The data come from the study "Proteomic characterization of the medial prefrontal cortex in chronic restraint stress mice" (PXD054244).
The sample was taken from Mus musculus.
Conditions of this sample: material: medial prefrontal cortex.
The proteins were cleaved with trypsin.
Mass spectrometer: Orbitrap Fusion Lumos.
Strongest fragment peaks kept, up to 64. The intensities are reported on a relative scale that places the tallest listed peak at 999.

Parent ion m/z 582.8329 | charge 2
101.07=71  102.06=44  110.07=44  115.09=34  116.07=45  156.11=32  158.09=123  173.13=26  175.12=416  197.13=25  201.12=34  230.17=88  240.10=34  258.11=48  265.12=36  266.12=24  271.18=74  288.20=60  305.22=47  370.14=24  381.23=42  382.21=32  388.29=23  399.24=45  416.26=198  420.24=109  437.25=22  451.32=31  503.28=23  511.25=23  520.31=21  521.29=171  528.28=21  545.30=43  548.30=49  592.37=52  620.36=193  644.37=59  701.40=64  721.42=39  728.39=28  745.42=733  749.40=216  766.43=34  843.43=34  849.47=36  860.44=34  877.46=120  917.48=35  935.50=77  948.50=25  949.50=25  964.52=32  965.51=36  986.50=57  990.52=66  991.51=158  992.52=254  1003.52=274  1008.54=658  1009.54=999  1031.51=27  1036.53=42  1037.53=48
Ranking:
- (+304.21)-DTVEQLR, 99%
Mods: a TMTpro tag on the N-terminus
Monoisotopic mass: 1163.6471 Da
Precursor mass error: +3.6 ppm
Matched intensity: 46%
Cleavages seen: 6 of 6
Protein: Methionine--tRNA ligase, cytoplasmic (Mars1, Q68FL6)
Protein's organism: Mus musculus
Observed mass: 1163.651 Da
Stretches of unproven order: none
Peak labels: 101.07 imm Q | 102.06 imm E | 158.09 y1-17 | 173.13 int. TV-28 | 175.12 y1 | 201.12 int. TV | 240.10 int. EQ-18 | 258.11 int. EQ | 271.18 y2-17 | 288.20 y2 | 305.22 tag ion | 399.24 y3-17 | 416.26 y3 | 420.24 b1 | 503.28 b2-18 | 521.29 b2 | 528.28 y4-17 | 545.30 y4 | 592.37 a3 | 620.36 b3 | 644.37 y5 | 728.39 y6-17 | 745.42 y6 | 749.40 b4 | 849.47 a5 | 877.46 b5